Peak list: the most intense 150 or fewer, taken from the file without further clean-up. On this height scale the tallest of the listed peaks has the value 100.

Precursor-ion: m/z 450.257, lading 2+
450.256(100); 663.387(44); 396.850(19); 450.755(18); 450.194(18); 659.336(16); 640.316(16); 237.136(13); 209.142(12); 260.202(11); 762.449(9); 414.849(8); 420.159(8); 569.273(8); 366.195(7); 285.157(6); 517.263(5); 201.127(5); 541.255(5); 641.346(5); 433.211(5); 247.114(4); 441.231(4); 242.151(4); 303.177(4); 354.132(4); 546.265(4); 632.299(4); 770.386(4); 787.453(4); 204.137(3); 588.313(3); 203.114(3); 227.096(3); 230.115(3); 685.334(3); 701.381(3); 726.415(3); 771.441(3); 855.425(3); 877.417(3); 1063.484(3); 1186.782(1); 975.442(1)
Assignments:
m/z 209.142: a2
m/z 237.136: b2
m/z 260.202: y2
m/z 366.195: b3-18
m/z 441.231: b4
m/z 569.273: b5
m/z 640.316: b6
m/z 663.387: y6
m/z 762.449: y7
Suggested sequence: HVFGQALK (very strong, 99%)
Modifications: none
Molecular formula: C42H66N12O10
Theoretical neutral mass: 898.5025 Da
Neutral mass: 898.499 Da

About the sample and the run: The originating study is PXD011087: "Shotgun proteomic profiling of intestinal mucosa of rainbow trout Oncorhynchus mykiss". Sample source (organism): Oncorhynchus mykiss. Recorded for this sample: material: posterior intestinal mucosa; treatment: mock exposure (sterile tryptic soya broth); time: 3 days post exposure; extract: FASP tryptic digest. Peptides were produced with trypsin as the protease. The experiment used TripleTOF 5600 as its mass spectrometer.